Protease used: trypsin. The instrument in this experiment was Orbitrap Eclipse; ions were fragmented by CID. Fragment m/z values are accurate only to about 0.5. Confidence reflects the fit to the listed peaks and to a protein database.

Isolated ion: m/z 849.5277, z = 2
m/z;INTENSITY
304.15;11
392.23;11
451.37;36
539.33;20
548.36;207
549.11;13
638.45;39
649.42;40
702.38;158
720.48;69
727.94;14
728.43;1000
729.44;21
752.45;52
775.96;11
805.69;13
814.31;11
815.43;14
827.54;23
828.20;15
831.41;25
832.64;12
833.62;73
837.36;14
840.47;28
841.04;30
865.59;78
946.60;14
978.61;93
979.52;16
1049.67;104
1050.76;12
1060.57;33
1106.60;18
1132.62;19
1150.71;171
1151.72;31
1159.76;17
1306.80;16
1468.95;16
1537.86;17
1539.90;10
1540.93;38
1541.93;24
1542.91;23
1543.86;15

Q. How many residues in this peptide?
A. The peptide is 10 residues long.

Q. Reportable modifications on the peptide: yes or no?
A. Yes, the peptide carries a TMTpro tag on the N-terminus and a TMTpro tag on K10.

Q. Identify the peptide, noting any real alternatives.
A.
1) (tmtpro)-SFVNIIATPK(tmtpro), 0.99

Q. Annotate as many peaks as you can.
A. 392.23 b1, 451.37 y1, 539.33 b2, 548.36 y2, 638.45 b3, 649.42 y3, 702.38 y4-H2O, 720.48 y4, 752.45 b4, 833.62 y5, 840.47 p-H2O^2, 865.59 b5, 978.61 b6, 979.52 b6 isotope, 1049.67 b7, 1050.76 b7 isotope, 1060.57 y7, 1150.71 b8, 1151.72 b8 isotope